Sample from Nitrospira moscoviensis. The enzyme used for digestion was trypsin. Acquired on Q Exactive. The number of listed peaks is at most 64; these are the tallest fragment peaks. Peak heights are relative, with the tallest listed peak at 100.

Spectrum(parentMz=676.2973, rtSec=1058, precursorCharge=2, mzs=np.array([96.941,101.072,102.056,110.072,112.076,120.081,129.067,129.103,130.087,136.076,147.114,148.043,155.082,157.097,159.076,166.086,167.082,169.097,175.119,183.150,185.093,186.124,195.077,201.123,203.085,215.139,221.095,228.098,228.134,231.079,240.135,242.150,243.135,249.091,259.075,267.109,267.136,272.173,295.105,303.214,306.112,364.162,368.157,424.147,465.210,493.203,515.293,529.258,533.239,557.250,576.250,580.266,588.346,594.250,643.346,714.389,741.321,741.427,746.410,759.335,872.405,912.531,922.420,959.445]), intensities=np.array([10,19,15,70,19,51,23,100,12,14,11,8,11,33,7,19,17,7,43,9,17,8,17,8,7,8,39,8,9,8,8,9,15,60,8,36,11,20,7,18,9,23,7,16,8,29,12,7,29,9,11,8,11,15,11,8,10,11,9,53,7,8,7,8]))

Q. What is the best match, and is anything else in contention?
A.
- M[Oxidation]TGSSLPEHETF, probability 0.99

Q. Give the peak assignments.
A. {"imm E": 102.056, "imm H": 110.072, "imm F": 120.081, "y(1)": 166.086, "b(2)-CH4SO": 185.093, "a(2)": 221.095, "b(2)-H2O": 231.079, "b(2)": 249.091, "y(2)": 267.136, "b(3)": 306.112, "internal PEH": 364.162, "internal HET": 368.157, "internal PEHE": 493.203, "y(4)": 533.239, "internal PEHET": 594.250, "y(6)-H2O": 741.321, "y(6)": 759.335, "y(7)": 872.405, "y(8)": 959.445}

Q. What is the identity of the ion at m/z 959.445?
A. m/z 959.445 is assigned as y(8), that is, the last 8 residues (SLPEHETF), charge 1+.

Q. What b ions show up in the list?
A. b2 and b3.

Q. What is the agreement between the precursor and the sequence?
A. theoretical_mz=676.2954; error=+2.9 ppm.

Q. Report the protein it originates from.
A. Putative Nitrite oxidoreductase, beta subunit (NITMOv2_4027, A0A0K2GHK9), residues 167 to 178; it is shared, with other genes numbering 4.